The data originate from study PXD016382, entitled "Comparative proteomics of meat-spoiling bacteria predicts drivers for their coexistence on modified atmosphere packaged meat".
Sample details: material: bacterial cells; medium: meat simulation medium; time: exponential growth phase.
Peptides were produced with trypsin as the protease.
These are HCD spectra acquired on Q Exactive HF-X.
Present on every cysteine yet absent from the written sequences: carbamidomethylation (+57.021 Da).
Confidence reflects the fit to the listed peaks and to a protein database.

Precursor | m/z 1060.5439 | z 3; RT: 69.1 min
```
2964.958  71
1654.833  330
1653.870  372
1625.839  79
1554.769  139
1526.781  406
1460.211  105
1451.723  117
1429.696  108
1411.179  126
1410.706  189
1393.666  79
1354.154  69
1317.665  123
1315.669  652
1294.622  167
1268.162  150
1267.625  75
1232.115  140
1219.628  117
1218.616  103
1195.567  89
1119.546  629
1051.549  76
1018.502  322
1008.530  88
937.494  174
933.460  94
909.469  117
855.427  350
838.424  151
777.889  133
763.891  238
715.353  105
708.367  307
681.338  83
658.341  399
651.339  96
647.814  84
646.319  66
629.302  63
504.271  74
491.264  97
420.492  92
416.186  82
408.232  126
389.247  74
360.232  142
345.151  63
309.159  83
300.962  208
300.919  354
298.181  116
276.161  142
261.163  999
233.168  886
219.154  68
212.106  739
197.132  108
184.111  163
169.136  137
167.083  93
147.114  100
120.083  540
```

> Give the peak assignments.
y1 147.114; y2 276.161; y3 389.247; y4 504.271; y5 651.339; y6 708.367; y7 855.427; y8 1018.502; y9 1119.546; y10 1218.616; y11 1315.669; y11^2 658.341; y12 1429.696; y12^2 715.353; y13 1526.781; y13^2 763.891; y14 1625.839; y21^2 1232.115; y22^2 1267.625; y25^2 1410.706; y26^2 1460.211; b2 261.163; b3 360.232; b6 646.319; b14 1554.769; b14^2 777.889; b15 1653.870; y26-17^2 1451.723; b6-17 629.302; b9-18 909.469; a2 233.168; VP-28 internal 169.136; PN-28 internal 184.111; VP internal 197.132; PN internal 212.106; PVT internal 298.181; PNP internal 309.159; imm(F) 120.083; y10 isotope 1219.628

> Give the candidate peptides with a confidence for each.
LFVNGDAPIFHDLDVPNPVTYFGFDIEK (99%)

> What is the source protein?
Lipid II isoglutaminyl synthase (glutamine-hydrolyzing) subunit MurT (murT, A0A1D2LSK5, Brochothrix thermosphacta), residues 165 to 192.